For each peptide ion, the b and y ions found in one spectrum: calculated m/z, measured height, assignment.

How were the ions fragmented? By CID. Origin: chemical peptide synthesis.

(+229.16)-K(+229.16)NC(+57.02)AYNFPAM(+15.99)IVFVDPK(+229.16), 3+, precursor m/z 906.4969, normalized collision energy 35
376.276 70 y1
473.328 909 y2
548.305 20 b5²⁺
587.428 20 b1
588.355 110 y3
605.326 150 b6²⁺
678.860 240 b7²⁺
681.389 60 y10²⁺
687.424 90 y4
754.923 30 y11²⁺
762.905 130 b9²⁺
811.944 10 y12²⁺
834.492 260 y5
836.423 280 b10²⁺
861.502 50 b3
893.476 220 y13²⁺
928.995 30 y14²⁺
932.539 30 b4
933.561 170 y6
942.499 440 b12²⁺
1016.033 320 b13²⁺
1046.645 50 y7
1066.031 270 y16²⁺
1095.602 20 b5
1123.081 999 b15²⁺
1193.680 30 y8
1209.645 60 b6
1356.714 140 b7
1361.770 70 y10

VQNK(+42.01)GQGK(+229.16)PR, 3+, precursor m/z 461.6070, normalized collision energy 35
228.134 60 b2
272.172 20 y2
343.729 30 y4²⁺
407.758 20 y5²⁺
436.269 110 y6²⁺
512.283 20 b4
521.322 80 y7²⁺
556.325 20 b8²⁺
569.304 40 b5
578.343 999 y8²⁺
642.373 90 y9²⁺

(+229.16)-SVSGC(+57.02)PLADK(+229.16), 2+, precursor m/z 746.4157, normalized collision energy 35
317.202 110 b1
376.276 999 y1
386.742 10 y5²⁺
416.271 160 b2
491.303 140 y2
503.303 120 b3
560.324 130 b4
562.340 160 y3
588.318 20 y9²⁺
675.424 70 y4
720.355 420 b5
772.477 470 y5
817.408 40 b6
930.492 140 b7
932.507 90 y6
989.529 140 y7
1001.529 140 b8
1076.561 250 y8
1116.556 899 b9
1175.629 90 y9

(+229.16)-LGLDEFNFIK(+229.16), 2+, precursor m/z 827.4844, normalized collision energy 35
343.254 140 b1
376.276 350 y1
400.276 150 b2
489.360 140 y2
513.360 140 b3
627.850 50 y8²⁺
628.387 999 b4
636.428 150 y3
750.471 250 y4
757.429 250 b5
897.540 250 y5
904.498 120 b6
1018.541 160 b7
1026.582 699 y6
1141.609 210 y7
1165.609 220 b8
1254.693 60 y8
1278.693 250 b9
1311.715 300 y9

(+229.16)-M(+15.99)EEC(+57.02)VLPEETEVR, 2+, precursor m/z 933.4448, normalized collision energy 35
274.187 80 y2
377.206 80 b1
504.278 270 y4
506.248 40 b2
633.320 220 y5
635.291 80 b3
745.346 60 y12²⁺
795.321 100 b4
859.416 999 y7
894.390 500 b5
972.500 390 y8
1007.474 589 b6
1231.599 140 y10
1233.569 90 b8
1360.641 240 y11
1362.612 90 b9
1463.660 40 b10
1489.684 140 y12
1592.702 160 b11

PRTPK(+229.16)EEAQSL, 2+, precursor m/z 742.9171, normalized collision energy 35
254.161 80 b2
355.209 70 b3
405.263 70 b5²⁺
418.230 10 y4
452.262 10 b4
469.785 500 b6²⁺
517.290 20 y7²⁺
534.306 470 b7²⁺
547.272 40 y5
565.816 20 y8²⁺
569.825 220 b8²⁺
616.340 60 y9²⁺
633.854 999 b9²⁺
676.315 70 y6
677.370 619 b10²⁺
694.391 170 y10²⁺
809.519 40 b5
938.562 50 b6
1033.573 20 y7
1067.605 40 b7
1130.625 160 y8
1138.642 70 b8
1231.673 150 y9
1266.700 30 b9

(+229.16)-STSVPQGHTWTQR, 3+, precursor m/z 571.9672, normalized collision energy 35
175.119 40 y1
303.178 20 y2
317.202 20 b1
404.225 90 y3
418.250 20 b2
505.282 270 b3
512.275 180 b8²⁺
590.305 280 y4
604.350 999 b4
605.310 270 y10²⁺
648.826 10 y11²⁺
655.838 40 b10²⁺
691.352 430 y5
699.350 20 y12²⁺
701.403 30 b5
706.362 40 b11²⁺
770.391 70 b12²⁺
828.411 100 y6
829.462 180 b6
885.433 220 y7
886.483 260 b7
1013.491 40 y8
1110.544 50 y9